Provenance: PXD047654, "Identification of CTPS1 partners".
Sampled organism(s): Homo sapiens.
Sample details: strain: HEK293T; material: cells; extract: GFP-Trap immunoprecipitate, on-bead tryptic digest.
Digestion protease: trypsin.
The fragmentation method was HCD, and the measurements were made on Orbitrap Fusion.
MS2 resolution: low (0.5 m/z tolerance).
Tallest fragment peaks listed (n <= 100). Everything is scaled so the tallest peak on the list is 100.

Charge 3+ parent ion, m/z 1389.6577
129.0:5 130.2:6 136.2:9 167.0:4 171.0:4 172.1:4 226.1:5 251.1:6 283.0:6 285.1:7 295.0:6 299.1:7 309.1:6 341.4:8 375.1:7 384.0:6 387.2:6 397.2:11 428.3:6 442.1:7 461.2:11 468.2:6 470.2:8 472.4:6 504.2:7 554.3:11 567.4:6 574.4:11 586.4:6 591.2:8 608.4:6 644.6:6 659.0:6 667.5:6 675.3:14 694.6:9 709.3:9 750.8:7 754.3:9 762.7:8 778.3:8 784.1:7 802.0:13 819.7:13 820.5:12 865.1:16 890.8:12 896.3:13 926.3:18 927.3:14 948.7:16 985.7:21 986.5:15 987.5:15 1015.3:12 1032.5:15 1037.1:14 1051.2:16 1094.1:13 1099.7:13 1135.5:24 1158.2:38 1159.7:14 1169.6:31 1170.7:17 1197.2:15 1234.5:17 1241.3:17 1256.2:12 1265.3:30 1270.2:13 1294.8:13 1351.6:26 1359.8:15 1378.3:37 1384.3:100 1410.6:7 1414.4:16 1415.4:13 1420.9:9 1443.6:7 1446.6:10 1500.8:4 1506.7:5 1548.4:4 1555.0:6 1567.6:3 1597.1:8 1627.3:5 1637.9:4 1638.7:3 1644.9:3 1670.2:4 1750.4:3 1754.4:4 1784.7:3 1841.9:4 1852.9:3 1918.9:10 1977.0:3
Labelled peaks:
ion	m/z
y1-H2O	129.0
y1-NH3	130.2
imm(Y)	136.2
a2	251.1
b3	442.1
y4	461.2
y5	574.4
y6	675.3
b12²⁺	778.3
y15²⁺	819.7
b16²⁺	985.7
y9	1032.5
b19²⁺	1158.2
y10	1169.6
y10 iso1	1170.7
b21-H2O²⁺	1256.2
b21²⁺	1265.3
b23²⁺	1378.3
b24²⁺	1414.4
y14-H2O	1506.7
y28²⁺	1548.4
b27²⁺	1567.6
y15	1637.9
y15 iso1	1638.7
Sequence: DYYSRKEEQEVQATLESEEVDLNAGLHGNWTLENAK as its M+1 isotope (80%)